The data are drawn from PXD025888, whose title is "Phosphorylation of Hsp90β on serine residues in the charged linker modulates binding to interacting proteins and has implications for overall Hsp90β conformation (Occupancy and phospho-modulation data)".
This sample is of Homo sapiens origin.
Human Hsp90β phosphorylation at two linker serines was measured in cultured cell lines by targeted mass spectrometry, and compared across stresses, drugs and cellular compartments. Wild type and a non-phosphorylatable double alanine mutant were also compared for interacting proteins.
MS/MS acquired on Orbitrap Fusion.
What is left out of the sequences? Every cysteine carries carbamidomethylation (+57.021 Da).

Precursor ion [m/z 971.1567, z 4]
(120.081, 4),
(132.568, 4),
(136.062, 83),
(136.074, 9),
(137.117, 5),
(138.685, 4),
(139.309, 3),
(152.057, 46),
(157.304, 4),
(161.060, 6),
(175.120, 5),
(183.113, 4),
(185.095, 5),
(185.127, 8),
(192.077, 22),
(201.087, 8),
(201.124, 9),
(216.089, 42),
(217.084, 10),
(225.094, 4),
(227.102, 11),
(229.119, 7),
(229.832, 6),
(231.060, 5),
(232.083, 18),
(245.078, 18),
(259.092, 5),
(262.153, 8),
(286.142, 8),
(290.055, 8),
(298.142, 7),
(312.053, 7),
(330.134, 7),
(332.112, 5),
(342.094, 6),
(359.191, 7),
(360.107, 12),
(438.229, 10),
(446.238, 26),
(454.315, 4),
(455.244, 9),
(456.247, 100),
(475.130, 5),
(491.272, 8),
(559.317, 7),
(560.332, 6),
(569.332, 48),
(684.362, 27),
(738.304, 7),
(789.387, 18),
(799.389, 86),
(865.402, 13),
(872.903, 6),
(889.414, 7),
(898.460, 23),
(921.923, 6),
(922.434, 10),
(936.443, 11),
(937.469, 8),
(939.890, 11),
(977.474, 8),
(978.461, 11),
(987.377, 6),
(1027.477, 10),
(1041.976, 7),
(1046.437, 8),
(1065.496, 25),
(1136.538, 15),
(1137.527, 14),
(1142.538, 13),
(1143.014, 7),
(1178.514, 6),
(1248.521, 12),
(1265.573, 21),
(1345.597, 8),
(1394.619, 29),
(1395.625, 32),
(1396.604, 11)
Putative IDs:
1. ADVLEAHEAEAEEPEAGK(+8.01)S(+79.97)EAEDDEDEVDDLPSSR(+10.01), probability 99%
Chemical formula: C141[13C]12H236N35[15N]6O74P | Theoretical neutral mass: 3880.5927 Da | Explained intensity: 57% | Bond coverage: 16 of 34 | Protein: Kinase suppressor of Ras 1 (KSR1, Q8IVT5) | Protein positions: 551-585 | Neutral mass: 3880.598 Da
Peak labels: 456.25 (y4); 799.39 (y7); 569.33 (y5); 1395.63 (b13 M+1); 1394.62 (b13); 684.36 (y6); 1065.50 (b10); 898.46 (y8); 1265.57 (b12); 245.08 (int ED); 1136.54 (b11); 1137.53 (b11 M+1); 865.40 (b8); 1142.54 (y10); 360.11 (int EDD); 1248.52 (b23++); 936.44 (b9); 227.10 (int EP); 217.08 (int ED-CO); 438.23 (y4-H2O); 201.12 (int EV-CO); 201.09 (int EA); 286.14 (b3); 977.47 (b19-H3PO4++); 185.13 (y1); 491.27 (int PEAGK(+8.01)); 1041.98 (b20-H3PO4++); 229.12 (int EV); 330.13 (int EAE); 298.14 (int PEA); 359.19 (y3); 342.09 (int EDD-H2O); 185.10 (int PS); 475.13 (int DDED); 259.09 (int EE); 231.06 (int DD)